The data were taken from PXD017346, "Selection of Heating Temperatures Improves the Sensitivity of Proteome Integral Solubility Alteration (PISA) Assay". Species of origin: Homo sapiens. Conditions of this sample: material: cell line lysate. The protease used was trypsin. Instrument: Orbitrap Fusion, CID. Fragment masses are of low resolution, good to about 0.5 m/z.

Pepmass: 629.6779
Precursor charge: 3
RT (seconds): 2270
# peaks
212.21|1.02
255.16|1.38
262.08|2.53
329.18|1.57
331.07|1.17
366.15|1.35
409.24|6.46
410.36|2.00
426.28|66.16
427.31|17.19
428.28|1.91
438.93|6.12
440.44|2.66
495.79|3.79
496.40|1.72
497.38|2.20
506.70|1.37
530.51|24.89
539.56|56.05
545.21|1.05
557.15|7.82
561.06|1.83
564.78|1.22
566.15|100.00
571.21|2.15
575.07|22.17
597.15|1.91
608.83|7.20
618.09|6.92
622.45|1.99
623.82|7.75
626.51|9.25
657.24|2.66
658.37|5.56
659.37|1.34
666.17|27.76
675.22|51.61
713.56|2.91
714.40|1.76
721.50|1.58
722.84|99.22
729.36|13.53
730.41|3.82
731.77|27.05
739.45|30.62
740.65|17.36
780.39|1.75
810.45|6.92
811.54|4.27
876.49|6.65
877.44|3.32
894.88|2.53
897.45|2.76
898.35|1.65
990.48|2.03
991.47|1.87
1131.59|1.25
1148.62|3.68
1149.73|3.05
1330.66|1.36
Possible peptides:
1) (tmt)-EDALAFNSAISLPGPR - 99%
Chemical formula: C81[13C]4H136N21[15N]O26 | Cleavages seen: 10 of 15 | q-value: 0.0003 | Protein: Cyclin-A2 (CCNA2, P20248) | Protein's organism: Homo sapiens | Observed mass: 1886.012 Da
Peak labels: 329.18 (y3 +GPR) | 426.28 (y4 +P) | 626.51 (y6 +SL) | 739.45 (y7 +I) | 810.45 (y8 +A) | 897.45 (y9 +S) | 658.37 (b4) | 729.36 (b5 +A) | 876.49 (b6 +F) | 990.48 (b7 +N) | 495.79 (b7++) | 539.56 (b8++ +S) | 1148.62 (b9 +A) | 575.07 (b9++) | 675.22 (b11++ +IS) | 731.77 (b12++ +L) | 409.24 (y4-NH3) | 440.44 (y9-H2O++) | 497.38 (y10-H2O++) | 530.51 (b8-H2O++) | 566.15 (b9-H2O++) | 666.17 (b11-H2O++) | 722.84 (b12-H2O++ or b12-NH3++) | 623.82 (p-H2O+++) | 410.36 (y4-NH3 isotope) | 427.31 (y4 isotope) | 659.37 (b4 isotope) | 730.41 (b5 isotope) | 740.65 (y7 isotope) | 811.54 (y8 isotope) | 877.44 (b6 isotope) | 898.35 (y9 isotope) | 1149.73 (b9 isotope)